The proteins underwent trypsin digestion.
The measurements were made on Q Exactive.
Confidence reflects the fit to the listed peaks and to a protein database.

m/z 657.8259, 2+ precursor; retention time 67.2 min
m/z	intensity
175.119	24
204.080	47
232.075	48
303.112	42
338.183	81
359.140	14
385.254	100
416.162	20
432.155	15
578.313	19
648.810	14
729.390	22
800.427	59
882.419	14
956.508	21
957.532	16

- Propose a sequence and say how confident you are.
  C[Carbamidomethyl]PTGVATQDPLR (99%)

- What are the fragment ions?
  175.119 y1
359.140 b3
385.254 y3
416.162 b4
648.810 p-H2O++
729.390 y6
800.427 y7
956.508 y9